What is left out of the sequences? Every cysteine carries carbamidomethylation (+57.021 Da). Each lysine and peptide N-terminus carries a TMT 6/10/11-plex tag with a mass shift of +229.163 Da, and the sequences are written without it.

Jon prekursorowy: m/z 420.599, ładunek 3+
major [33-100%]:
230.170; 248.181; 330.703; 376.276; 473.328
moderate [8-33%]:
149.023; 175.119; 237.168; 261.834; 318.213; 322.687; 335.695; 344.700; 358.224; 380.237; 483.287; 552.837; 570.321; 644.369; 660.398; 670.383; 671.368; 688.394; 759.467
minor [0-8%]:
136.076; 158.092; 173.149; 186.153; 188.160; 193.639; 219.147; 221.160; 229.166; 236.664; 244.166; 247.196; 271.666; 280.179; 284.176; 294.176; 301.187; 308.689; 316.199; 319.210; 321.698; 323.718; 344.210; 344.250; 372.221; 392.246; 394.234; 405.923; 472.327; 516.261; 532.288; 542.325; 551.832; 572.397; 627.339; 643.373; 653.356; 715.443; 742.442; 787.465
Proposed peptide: RGGSTVPK
Confidence: 0.99
Alternatives: none
Formula: C49[13C]8H100N14[15N]2O15; Share of listed intensity explained: 53%; Bond coverage: 5 of 7; From protein: Zinc transporter SLC39A7 (SLC39A7, Q92504); Order not fixed by the main ion series: G2-S4
Matched peaks: 376.28 -> y1, 473.33 -> y2, 237.17 -> y2^2, 572.40 -> y3, 193.64 -> b1^2, 294.18 -> b4^2, 688.39 -> b5, 344.70 -> b5^2, 787.47 -> b6, 394.23 -> b6^2, 483.29 -> b3-NH3, 570.32 -> b4-NH3, 670.38 -> b5-H2O, 671.37 -> b5-NH3, 335.70 -> b5-H2O^2, 660.40 -> a5, 759.47 -> a6, 230.17 -> intact tag

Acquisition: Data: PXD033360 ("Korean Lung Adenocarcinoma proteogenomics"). The sample under study is from Homo sapiens. Experimental condition: material: lung tissue; clinical group: never-smoker lung adenocarcinoma without EGFR or ALK alteration; extract: tryptic peptides, high-pH reversed-phase fraction, global proteome; fraction: 1. The protein sample was treated with trypsin for digestion. These are HCD spectra acquired on Q Exactive.